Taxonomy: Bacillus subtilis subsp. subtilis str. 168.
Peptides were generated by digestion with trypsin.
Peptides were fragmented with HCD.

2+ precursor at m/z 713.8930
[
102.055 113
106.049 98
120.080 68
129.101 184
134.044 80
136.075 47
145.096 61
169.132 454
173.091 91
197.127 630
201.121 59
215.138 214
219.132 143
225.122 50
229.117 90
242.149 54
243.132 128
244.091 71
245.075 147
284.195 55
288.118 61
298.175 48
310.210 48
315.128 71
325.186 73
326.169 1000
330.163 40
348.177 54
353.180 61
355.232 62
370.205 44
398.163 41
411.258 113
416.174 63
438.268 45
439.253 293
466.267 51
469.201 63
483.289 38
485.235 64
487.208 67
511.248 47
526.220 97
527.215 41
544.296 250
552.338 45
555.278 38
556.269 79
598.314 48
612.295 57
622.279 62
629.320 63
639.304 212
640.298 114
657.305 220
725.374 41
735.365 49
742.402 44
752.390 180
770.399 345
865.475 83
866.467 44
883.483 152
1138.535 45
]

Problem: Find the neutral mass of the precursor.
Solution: 1425.771 Da, i.e. (m/z − 1.00728) × 2.

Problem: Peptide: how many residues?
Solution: Peptide length = 14 residues.

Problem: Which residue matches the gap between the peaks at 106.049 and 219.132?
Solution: The residue matching the gap of 113.083 is leucine or isoleucine (L/I), residue mass 113.084.

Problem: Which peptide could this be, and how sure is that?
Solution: TADQAGLIIPVEIS, probability 99%

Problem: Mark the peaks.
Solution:
- 102.055: imm. E
- 106.049: y1
- 145.096: a2
- 173.091: b2
- 201.121: y2-H2O
- 219.132: y2
- 242.149: int AGL
- 284.195: int GLI
- 288.118: b3
- 310.210: int IPV
- 315.128: int ADQ
- 326.169: int PVE
- 330.163: y3-H2O
- 348.177: y3
- 355.232: int AGLI
- 370.205: int QAGL
- 398.163: b4-H2O
- 416.174: b4
- 439.253: int IPVE
- 469.201: b5-H2O
- 487.208: b5
- 526.220: b6-H2O
- 544.296: y5
- 639.304: b7-H2O
- 742.402: a8
- 752.390: b8-H2O
- 770.399: b8
- 865.475: b9-H2O
- 883.483: b9

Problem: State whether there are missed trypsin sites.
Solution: None.

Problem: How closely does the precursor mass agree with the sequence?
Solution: Computed m/z 713.8930, giving 0.0 ppm error.